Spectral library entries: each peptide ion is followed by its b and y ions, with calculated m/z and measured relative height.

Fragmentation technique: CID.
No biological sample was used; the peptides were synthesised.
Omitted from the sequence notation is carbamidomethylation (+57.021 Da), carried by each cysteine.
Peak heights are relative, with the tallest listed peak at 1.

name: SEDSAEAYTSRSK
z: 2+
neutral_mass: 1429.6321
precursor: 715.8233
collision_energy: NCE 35
mass_to_charge: [217.082,234.145,332.109,390.246,406.717,419.141,471.238,477.278,490.178,506.757,550.273,578.326,599.255,607.786,619.221,642.771,672.307,690.258,741.389,812.426,853.321,941.469,954.369,1012.506,1041.401,1099.538,1197.502,1214.565,1284.534]
h: [0.044,0.044,0.118,0.059,0.029,0.059,0.015,0.294,0.059,0.088,0.941,0.676,0.132,0.779,0.132,0.059,0.279,0.191,0.735,1.000,0.088,0.574,0.059,0.177,0.015,0.088,0.206,0.088,0.118]
label: ["b2+","y2+","b3+","y3+","y7++","b4+","y8++","y4+","b5+","y9++","y10++","y5+","b11++","y11++","b6+","b12++","y12++","b7+","y6+","y7+","b8+","y8+","b9+","y9+","b10+","y10+","b11+","y11+","b12+"]

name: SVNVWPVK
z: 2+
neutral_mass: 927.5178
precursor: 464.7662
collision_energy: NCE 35
mass_to_charge: [147.113,187.108,301.151,343.234,371.716,400.219,529.313,586.298,628.382,742.425,782.420]
h: [0.030,0.250,0.060,0.120,0.100,0.150,0.240,0.070,0.100,1.000,0.110]
label: ["y1+","b2+","b3+","y3+","y6++","b4+","y4+","b5+","y5+","y6+","b7+"]

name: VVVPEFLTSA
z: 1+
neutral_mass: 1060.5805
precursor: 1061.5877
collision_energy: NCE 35
mass_to_charge: [524.308,538.287,671.376,764.383,784.460,863.451,885.508,972.540]
h: [0.010,0.020,0.100,1.000,0.310,0.210,0.200,0.210]
label: ["b5+","y5+","b6+","y7+","b7+","y8+","b8+","b9+"]

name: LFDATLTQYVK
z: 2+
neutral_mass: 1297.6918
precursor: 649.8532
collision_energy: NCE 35
mass_to_charge: [246.181,261.160,376.187,409.245,447.224,519.777,537.303,548.271,593.311,638.351,661.356,751.435,762.403,852.483,890.462,923.520,1038.547,1053.525,1152.594,1185.615]
h: [0.040,0.230,0.250,0.170,0.150,0.020,0.220,0.150,0.070,0.610,0.150,0.470,0.070,0.570,0.090,0.270,1.000,0.060,0.210,0.040]
label: ["y2+","b2+","b3+","y3+","b4+","y9++","y4+","b5+","y10++","y5+","b6+","y6+","b7+","y7+","b8+","y8+","y9+","b9+","b10+","y10+"]

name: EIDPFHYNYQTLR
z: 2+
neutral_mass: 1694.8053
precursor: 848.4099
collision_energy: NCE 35
mass_to_charge: [370.174,389.251,517.309,547.773,621.307,654.288,669.833,680.373,727.347,739.341,783.889,794.416,902.404,957.479,1094.538,1179.510,1241.606,1307.569,1338.659,1521.701]
h: [0.053,0.013,0.027,0.200,0.027,0.013,1.000,0.053,0.147,0.053,0.107,0.173,0.040,0.267,0.147,0.027,0.027,0.013,0.040,0.027]
label: ["b6++","y3+","y4+","y8++","y9++","b10++","y10++","y5+","y11++","b6+","y12++","y6+","b7+","y7+","y8+","b9+","y9+","b10+","y10+","b12+"]

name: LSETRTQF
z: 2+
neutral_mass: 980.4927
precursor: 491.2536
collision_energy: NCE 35
mass_to_charge: [166.086,201.123,276.150,294.145,330.166,344.685,391.196,395.193,408.714,431.214,434.712,551.294,587.315,652.341,688.362,781.384,816.421,868.416]
h: [0.240,0.260,0.080,0.180,0.080,0.040,0.240,0.280,1.000,0.080,0.060,0.120,0.180,0.360,0.620,0.680,0.460,0.200]
label: ["y1+","b2+","y4++","y2+","b3+","b6++","y6++","y3+","b7++","b4+","y7++","y4+","b5+","y5+","b6+","y6+","b7+","y7+"]

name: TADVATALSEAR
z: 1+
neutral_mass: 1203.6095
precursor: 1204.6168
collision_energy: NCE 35
mass_to_charge: [575.315,646.352,743.393,747.400,818.437,917.505,1032.532,1103.569]
h: [0.010,0.020,0.020,0.010,0.030,1.000,0.080,0.010]
label: ["y5+","y6+","b8+","y7+","y8+","y9+","y10+","y11+"]

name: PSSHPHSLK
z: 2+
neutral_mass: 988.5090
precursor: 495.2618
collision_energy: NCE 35
mass_to_charge: [147.113,185.092,205.095,242.648,253.622,260.197,272.124,291.174,322.151,347.229,359.703,365.667,403.219,409.183,422.209,446.735,484.288,506.236,581.341,643.295,718.399,730.327,805.432,843.411,892.464]
h: [0.050,0.090,0.010,0.050,0.050,0.050,0.170,0.020,0.080,0.180,0.120,0.020,0.530,0.460,0.150,0.310,0.150,0.030,1.000,0.190,0.130,0.090,0.240,0.320,0.130]
label: ["y1+","b2+","b4++","y4++","b5++","y2+","b3+","y5++","b6++","y3+","y6++","b7++","y7++","b4+","b8++","y8++","y4+","b5+","y5+","b6+","y6+","b7+","y7+","b8+","y8+"]

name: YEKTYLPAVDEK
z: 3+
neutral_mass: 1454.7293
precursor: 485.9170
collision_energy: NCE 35
mass_to_charge: [276.155,293.113,329.674,343.163,386.216,391.182,399.705,421.208,448.232,490.251,533.284,561.288,582.319,590.798,646.840,655.319,658.341,685.319,771.425,798.403]
h: [0.150,0.040,1.000,0.020,0.790,0.060,0.510,0.030,0.110,0.010,0.010,0.100,0.090,0.130,0.020,0.020,0.680,0.080,0.050,0.420]
label: ["y2+","b2+","y6++","b5++","y7++","y3+","b6++","b3+","b7++","y4+","b9++","y5+","y10++","b10++","y11++","b11++","y6+","b5+","y7+","b6+"]

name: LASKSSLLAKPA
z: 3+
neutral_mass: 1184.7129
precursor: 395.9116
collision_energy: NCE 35
mass_to_charge: [158.105,185.128,187.108,193.624,200.631,250.166,287.663,306.708,315.203,344.205,350.224,386.240,400.747,436.266,457.787,487.287,499.324,500.314,501.303,536.822,548.840,574.320,612.408,687.404,786.472]
h: [0.020,0.160,0.110,0.010,0.010,0.250,0.020,0.040,0.070,0.130,0.030,0.670,0.020,0.030,0.030,0.030,0.370,0.200,1.000,0.420,0.090,0.050,0.010,0.250,0.010]
label: ["y3++","b2+","y2+","y4++","b4++","y5++","b6++","y6++","y3+","b7++","y7++","y4+","b8++","b9++","y9++","b5+","y5+","b10++","y10++","y11++","b11++","b6+","y6+","b7+","y8+"]

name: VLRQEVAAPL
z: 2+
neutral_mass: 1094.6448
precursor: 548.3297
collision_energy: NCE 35
mass_to_charge: [229.155,300.192,371.229,434.256,470.297,482.782,626.362,725.430,796.468,867.505]
h: [0.650,0.080,0.020,0.050,0.010,0.100,0.020,0.080,0.130,1.000]
label: ["y2+","y3+","y4+","b8++","y5+","b9++","b5+","b6+","b7+","b8+"]